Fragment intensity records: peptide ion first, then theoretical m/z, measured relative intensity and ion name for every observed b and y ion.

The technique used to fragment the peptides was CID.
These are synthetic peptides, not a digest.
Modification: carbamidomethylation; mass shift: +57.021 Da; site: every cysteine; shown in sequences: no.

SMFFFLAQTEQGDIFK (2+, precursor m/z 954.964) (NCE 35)
294.181  12 (y2), 366.148  4 (b3), 407.265  11 (y3), 469.235  1 (y8 2+), 513.217  6 (b4), 522.292  10 (y4),
533.264  1 (y9 2+), 579.314  34 (y5), 625.325  3 (y11 2+), 660.285  10 (b5), 707.372  30 (y6), 772.393  7 (y13 2+),
773.369  23 (b6), 836.415  39 (y7), 844.406  25 (b7), 911.448  6 (y15 2+), 937.463  100 (y8), 972.465  11 (b8),
1065.521  50 (y9), 1073.512  19 (b9), 1136.558  76 (y10), 1202.555  11 (b10), 1249.642  34 (y11), 1330.614  17 (b11),
1387.635  11 (b12), 1396.711  17 (y12), 1502.662  14 (b13), 1543.779  5 (y13), 1615.746  21 (b14), 1690.848  1 (y14),
1762.815  12 (b15)

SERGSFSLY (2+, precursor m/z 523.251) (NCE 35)
182.081  33 (y1), 217.082  1 (b2), 295.165  12 (y2), 332.656  1 (b6 2+), 373.183  3 (b3), 376.172  1 (b7 2+),
382.197  5 (y3), 415.214  18 (y7 2+), 430.204  1 (b4), 432.714  38 (b8 2+), 479.735  1 (y8 2+), 517.237  2 (b5),
529.266  1 (y4), 616.298  1 (y5), 664.305  14 (b6), 673.319  1 (y6), 751.337  22 (b7), 829.420  3 (y7),
864.421  100 (b8), 958.463  1 (y8)

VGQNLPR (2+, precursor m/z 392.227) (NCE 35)
157.097  11 (b2), 175.119  7 (y1), 250.153  1 (y4 2+), 272.172  100 (y2), 285.156  18 (b3), 314.182  59 (y5 2+),
342.693  11 (y6 2+), 385.256  23 (y3), 399.199  4 (b4), 499.299  64 (y4), 512.283  24 (b5), 609.336  2 (b6),
627.357  22 (y5), 684.379  44 (y6)

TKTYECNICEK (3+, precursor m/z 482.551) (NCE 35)
138.581  1 (y2 2+), 147.113  4 (y1), 166.102  1 (b3 2+), 218.597  1 (y3 2+), 230.150  16 (b2), 275.139  8 (y4 2+),
276.155  10 (y2), 312.155  14 (b5 2+), 331.198  5 (b3), 332.160  6 (y5 2+), 392.171  25 (b6 2+), 412.175  21 (y6 2+),
436.186  100 (y3), 449.192  19 (b7 2+), 476.697  24 (y7 2+), 494.261  10 (b4), 505.734  36 (b8 2+), 549.270  37 (y4),
558.228  11 (y8 2+), 585.750  10 (b9 2+), 608.752  52 (y9 2+), 623.304  29 (b5), 650.271  16 (b10 2+), 663.313  29 (y5),
672.800  9 (y10 2+), 783.334  5 (b6), 823.344  10 (y6), 897.377  11 (b7), 952.386  3 (y7), 1010.461  1 (b8),
1170.492  1 (b9)